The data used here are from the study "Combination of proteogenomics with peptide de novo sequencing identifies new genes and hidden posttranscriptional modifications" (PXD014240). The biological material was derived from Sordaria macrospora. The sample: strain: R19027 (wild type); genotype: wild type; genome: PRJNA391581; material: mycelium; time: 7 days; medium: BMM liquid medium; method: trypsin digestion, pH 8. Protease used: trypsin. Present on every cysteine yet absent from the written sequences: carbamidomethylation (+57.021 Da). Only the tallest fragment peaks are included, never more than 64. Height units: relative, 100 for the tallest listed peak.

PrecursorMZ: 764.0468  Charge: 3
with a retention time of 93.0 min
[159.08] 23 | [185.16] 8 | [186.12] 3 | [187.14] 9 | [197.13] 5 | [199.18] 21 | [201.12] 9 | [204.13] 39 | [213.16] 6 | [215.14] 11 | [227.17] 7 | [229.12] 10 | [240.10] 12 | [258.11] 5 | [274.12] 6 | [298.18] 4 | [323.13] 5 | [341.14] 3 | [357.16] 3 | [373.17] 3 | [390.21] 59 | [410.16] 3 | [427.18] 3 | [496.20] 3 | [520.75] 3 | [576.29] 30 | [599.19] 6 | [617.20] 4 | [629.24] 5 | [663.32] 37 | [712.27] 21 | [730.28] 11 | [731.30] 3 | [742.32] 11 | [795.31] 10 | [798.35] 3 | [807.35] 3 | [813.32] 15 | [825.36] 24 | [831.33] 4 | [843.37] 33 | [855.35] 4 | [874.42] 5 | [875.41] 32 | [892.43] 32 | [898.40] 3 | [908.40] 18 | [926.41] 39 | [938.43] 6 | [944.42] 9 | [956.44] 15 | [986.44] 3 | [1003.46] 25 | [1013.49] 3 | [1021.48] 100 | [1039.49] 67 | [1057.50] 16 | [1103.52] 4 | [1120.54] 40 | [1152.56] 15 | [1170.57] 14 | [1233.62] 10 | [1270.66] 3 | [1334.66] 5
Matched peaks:
204.13  y2 +GK
390.21  y3 +W
576.29  y4 +W
663.32  y5 +S
892.43  y7 +QT
1021.48  y8 +E
1120.54  y9 +V
1233.62  y10 +L
1334.66  y11 +T
227.17  b2 +LI
742.32  b7
843.37  b8 +T
956.44  b9 +L
1057.50  b10 +T
1170.57  b11 +L
186.12  y2-H2O
874.42  y7-H2O
875.41  y7-NH3
1003.46  y8-H2O
1103.52  y9-NH3
825.36  b8-H2O
938.43  b9-H2O
1039.49  b10-H2O
1152.56  b11-H2O
199.18  a2
185.16  internal LV-CO
187.14  internal TL-CO
197.13  internal TL-H2O
201.12  internal VE-CO
213.16  internal LV
215.14  internal TL
229.12  internal VE
240.10  internal EQ-H2O
258.11  internal EQ
274.12  internal SW
427.18  internal IN(-17.03)DT
Rank 1: LIN(-17.03)DTSDTLTLVEQTSWWGK
Est. probability: 70%
Observed mass: 2289.119 Da